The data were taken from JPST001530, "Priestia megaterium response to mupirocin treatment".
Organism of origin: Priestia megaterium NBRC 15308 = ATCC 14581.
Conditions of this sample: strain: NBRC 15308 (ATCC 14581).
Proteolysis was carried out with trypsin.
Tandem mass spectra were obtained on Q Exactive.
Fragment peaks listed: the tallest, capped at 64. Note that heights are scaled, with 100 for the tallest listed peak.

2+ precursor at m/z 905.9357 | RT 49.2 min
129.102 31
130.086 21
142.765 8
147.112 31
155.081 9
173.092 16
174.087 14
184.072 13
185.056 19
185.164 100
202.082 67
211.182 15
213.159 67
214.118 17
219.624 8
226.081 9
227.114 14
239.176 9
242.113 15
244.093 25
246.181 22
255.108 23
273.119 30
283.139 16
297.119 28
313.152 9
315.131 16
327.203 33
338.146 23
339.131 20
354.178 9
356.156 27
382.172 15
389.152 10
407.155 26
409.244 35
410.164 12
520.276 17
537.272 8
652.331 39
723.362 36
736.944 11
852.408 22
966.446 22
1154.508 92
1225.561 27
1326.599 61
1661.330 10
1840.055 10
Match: LVNSATAGMNEANEYVK [very strong, 99%]
Chemical formula: C76H123N21O28S
Monoisotopic mass: 1809.8567 Da
Share of listed intensity explained: 78%
Observed mass: 1809.857 Da
Order not shown by the fragments: L1-V2, S4-A5, G8-M9, N13-E14
Fragment matches:
m/z 129.102: y1-H2O
m/z 130.086: y1-NH3
m/z 147.112: y1
m/z 155.081: int(AT-H2O)
m/z 173.092: int(AT)
m/z 174.087: int(NS-CO)
m/z 184.072: int(NS-H2O)
m/z 185.164: a2
m/z 202.082: int(NS)
m/z 213.159: b2
m/z 214.118: int(VN)
m/z 226.081: int(NE-H2O)
m/z 244.093: int(NE)
m/z 246.181: y2
m/z 255.108: int(NSA-H2O)
m/z 273.119: int(NSA)
m/z 297.119: int(NEA-H2O)
m/z 315.131: int(NEA)
m/z 327.203: b3
m/z 407.155: int(NEY)
m/z 409.244: y3
m/z 520.276: y4-H2O
m/z 652.331: y5
m/z 723.362: y6
m/z 852.408: y7
m/z 966.446: y8
m/z 1154.508: y10
m/z 1225.561: y11
m/z 1326.599: y12